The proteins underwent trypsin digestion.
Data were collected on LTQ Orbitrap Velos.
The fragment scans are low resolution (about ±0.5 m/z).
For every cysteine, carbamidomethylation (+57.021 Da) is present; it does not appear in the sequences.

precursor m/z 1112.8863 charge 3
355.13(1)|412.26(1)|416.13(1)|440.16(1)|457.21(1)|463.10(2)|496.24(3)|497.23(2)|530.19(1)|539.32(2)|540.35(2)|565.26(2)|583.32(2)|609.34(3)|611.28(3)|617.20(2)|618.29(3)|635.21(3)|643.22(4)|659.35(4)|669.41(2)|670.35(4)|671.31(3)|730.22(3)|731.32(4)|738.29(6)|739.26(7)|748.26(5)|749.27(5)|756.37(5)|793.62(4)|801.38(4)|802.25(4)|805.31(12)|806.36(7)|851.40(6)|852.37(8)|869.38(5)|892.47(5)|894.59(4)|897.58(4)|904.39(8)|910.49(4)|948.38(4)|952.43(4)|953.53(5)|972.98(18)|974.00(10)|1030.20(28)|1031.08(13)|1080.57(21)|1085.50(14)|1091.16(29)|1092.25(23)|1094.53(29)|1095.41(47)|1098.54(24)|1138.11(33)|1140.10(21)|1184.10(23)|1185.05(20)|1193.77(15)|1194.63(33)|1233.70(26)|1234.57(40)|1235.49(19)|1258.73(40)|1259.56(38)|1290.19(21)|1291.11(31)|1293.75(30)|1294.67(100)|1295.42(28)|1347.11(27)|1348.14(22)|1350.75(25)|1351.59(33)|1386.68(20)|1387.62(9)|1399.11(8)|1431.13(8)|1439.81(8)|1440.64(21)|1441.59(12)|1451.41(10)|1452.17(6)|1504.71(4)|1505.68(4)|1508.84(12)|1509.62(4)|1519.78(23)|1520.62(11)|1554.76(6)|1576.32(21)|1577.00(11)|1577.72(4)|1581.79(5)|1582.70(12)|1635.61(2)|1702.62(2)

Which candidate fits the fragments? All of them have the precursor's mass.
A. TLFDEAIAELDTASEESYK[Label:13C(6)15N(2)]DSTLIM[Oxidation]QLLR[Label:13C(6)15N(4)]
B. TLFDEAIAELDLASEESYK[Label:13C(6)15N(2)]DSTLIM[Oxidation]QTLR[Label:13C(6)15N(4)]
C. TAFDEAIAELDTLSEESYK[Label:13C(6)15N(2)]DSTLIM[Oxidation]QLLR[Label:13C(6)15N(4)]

TAFDEAIAELDTLSEESYK[Label:13C(6)15N(2)]DSTLIM[Oxidation]QLLR[Label:13C(6)15N(4)], labeled C.

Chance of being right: 0.99
Fragment matches: y22++ = 1294.67, y11 or y23++ = 1351.59, y19++ = 1138.11, y20++ = 1194.63, y27++ = 1582.70, b28++ = 1577.00, b14++ = 739.26, b7 = 748.26, b9 = 948.38, y7-H2O = 894.59, b6 = 635.21, b6-H2O = 617.20, y4 = 539.32